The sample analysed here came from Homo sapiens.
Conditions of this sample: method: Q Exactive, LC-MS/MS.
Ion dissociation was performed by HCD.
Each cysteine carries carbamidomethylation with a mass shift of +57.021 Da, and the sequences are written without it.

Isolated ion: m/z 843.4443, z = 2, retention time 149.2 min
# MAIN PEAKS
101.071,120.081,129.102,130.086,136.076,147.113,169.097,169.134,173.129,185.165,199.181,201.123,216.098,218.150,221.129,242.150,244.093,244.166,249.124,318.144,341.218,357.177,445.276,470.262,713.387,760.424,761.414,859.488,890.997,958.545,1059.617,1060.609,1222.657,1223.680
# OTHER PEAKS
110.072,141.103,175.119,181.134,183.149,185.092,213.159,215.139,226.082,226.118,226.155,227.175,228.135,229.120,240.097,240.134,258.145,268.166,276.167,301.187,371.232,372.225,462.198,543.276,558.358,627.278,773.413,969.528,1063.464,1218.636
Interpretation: TFSQYTVVSDINLAK 99%
Calculated monoisotopic mass: 1684.8672 Da
Precursor mass error: +4.1 ppm
Share of listed intensity explained: 57%
From protein: All-trans-retinol dehydrogenase [NAD(+)] ADH4 (ADH4, P08319)
Species: Homo sapiens
Peak annotations: {"Imm-Q": 101.071, "Imm-F": 120.081, "y1-H2O+": 129.102, "y1-NH3+": 130.086, "Imm-Y": 136.076, "y1+": 147.113, "y2-NH3+": 201.123, "internal SQ": 216.098, "y2+": 218.150, "a2+": 221.129, "internal IN": 228.135, "internal DI": 229.120, "b2+": 249.124, "b3-H2O+": 318.144, "internal INL": 341.218, "y4+": 445.276, "y5+": 558.358, "b5+": 627.278, "y7+": 760.424, "y8+": 859.488, "y9+": 958.545, "y10+": 1059.617, "y11+": 1222.657}